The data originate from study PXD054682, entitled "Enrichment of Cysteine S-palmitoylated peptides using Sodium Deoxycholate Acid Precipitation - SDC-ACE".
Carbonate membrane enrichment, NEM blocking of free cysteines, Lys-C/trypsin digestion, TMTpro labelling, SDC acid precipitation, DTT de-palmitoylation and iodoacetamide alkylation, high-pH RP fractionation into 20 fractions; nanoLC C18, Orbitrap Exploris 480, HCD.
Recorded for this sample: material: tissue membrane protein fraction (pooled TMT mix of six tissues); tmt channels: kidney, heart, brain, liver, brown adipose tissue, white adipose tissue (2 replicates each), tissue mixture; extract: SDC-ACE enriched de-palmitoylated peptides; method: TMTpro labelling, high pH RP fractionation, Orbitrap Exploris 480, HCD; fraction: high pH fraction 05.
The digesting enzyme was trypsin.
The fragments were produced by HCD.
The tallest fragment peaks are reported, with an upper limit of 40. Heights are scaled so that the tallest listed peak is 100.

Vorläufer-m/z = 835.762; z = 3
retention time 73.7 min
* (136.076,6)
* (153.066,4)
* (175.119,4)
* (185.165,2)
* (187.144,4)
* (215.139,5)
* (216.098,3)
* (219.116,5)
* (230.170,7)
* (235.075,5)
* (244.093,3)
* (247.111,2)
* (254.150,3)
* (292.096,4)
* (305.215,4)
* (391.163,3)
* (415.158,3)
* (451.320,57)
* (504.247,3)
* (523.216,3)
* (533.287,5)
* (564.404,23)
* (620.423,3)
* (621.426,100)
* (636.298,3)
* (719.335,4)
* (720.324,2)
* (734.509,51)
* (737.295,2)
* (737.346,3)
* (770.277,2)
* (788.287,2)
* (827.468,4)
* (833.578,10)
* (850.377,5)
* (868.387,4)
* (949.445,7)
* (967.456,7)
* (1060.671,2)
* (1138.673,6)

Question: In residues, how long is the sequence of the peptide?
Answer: The peptide is 21 residues long.

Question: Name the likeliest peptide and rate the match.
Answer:
1. LTGSYNTMVGNNEGSM[Oxidation]VLGLK[TMTpro], very high, 99%

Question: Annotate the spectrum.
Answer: [(621.43, "y3"), (451.32, "y1"), (734.51, "y4"), (564.40, "y2"), (833.58, "y5"), (967.46, "b9"), (949.45, "b9-H2O"), (136.08, "Y immonium"), (850.38, "b8-H2O"), (235.08, "internal-SM[Oxidation]"), (215.14, "b2"), (219.12, "internal-M[Oxidation]V-CO"), (305.22, "whole tag"), (187.14, "a2"), (719.34, "b7-H2O"), (868.39, "b8"), (292.10, "internal-GSM[Oxidation]"), (244.09, "internal-NE"), (636.30, "b6"), (254.15, "b3-H2O"), (216.10, "internal-NT"), (391.16, "internal-GSM[Oxidation]V"), (737.35, "b7"), (415.16, "internal-GNNE"), (504.25, "b5-H2O"), (247.11, "internal-M[Oxidation]V"), (720.32, "b7-NH3"), (1060.67, "y8-CH4SO")]

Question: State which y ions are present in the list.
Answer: y1, y2, y3, y4 and y5.

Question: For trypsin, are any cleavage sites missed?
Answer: No missed sites.

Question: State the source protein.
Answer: Sorting and assembly machinery component 50 homolog (Samm50, Q8BGH2, Mus musculus), residues 128 to 148.